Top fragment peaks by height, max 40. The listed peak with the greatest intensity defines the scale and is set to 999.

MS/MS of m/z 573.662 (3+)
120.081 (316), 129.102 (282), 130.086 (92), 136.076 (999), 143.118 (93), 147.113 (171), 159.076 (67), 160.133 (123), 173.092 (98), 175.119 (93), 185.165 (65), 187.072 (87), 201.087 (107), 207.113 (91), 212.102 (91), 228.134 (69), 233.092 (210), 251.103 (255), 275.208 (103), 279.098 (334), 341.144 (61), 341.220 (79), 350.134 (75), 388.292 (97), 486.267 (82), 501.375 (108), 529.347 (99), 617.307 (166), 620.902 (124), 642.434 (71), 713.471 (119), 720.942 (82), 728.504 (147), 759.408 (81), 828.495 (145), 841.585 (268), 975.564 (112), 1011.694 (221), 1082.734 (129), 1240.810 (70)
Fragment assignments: 147.113 y1 | 275.208 y2 | 388.292 y3 | 501.375 y4 | 728.504 y6 | 841.585 y7 | 1011.694 y9 | 1082.734 y10 | 1240.810 y12 | 620.902 y12^2 | 720.942 y14^2 | 279.098 b2 | 350.134 b3 | 129.102 y1-H2O | 130.086 y1-NH3 | 251.103 a2 | 159.076 internal GT | 187.072 internal DA | 201.087 internal AE | 228.134 internal LN | 341.220 internal ILN | 136.076 imm Y
Likeliest peptide: YDAEGTAGILNIILKK
Estimated confidence: firm
Bond coverage: 11 of 15
Observed mass: 1717.964 Da
Probable second peptide in the scan: ATFDALLQLR, charge 2, m/z 574.33; its peaks: 173.092 b2 | 175.119 y1 | 529.347 y4 | 642.434 y5 | 713.471 y6 | 828.495 y7 | 975.564 y8

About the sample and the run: The specimen is from Maribacter sp. MAR_2009_72. Cells pelleted, bead-beating lysis, short SDS-PAGE run, in-gel trypsin digestion, C18 desalting; EASY-nLC 1200 with self-packed C18 column, 85 min gradient, Q Exactive HF data-dependent top 15 acquisition, label-free quantification. The peptides come from proteins digested with trypsin. The peptide ions were fragmented by HCD; the mass spectrometer was Q Exactive HF.